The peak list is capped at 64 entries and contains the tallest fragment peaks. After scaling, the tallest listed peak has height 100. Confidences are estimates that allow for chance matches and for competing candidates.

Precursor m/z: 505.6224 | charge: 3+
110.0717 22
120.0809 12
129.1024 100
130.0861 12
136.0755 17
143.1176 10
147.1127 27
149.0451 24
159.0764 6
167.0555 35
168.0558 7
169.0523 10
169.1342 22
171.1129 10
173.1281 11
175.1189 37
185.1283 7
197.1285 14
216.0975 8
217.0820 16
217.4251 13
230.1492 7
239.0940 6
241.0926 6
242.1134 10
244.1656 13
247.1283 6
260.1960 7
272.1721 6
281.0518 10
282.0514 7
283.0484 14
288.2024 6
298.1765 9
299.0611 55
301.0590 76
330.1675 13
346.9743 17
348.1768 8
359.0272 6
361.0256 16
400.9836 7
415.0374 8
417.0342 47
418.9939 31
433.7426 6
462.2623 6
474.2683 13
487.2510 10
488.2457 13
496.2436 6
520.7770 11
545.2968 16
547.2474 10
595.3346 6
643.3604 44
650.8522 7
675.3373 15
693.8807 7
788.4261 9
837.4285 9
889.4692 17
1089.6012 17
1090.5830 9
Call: KTPVTVTLKENER, probability 0.99
Calculated mass: 1513.8464 Da | Mass error: -0.7 ppm | Intensity explained: 17% | Bonds covered: 8 of 12 | From protein: Hypoxia up-regulated protein 1 (Hyou1, Q9JKR6) | Position in protein: 67-79
Assignments: 643.3604 y11 2+, 175.1189 y1, 1089.6012 y9, 889.4692 y7, 545.2968 y9 2+, 675.3373 y5, 547.2474 y4, 788.4261 y6, 693.8807 y12 2+, 230.1492 b2

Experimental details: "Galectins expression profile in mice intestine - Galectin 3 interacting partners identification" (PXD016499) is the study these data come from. The specimen is from Mus musculus. Sample details: strain: C57BL/6; material: jejunum enterocytes. The digestion used trypsin. Fragmentation mode: HCD.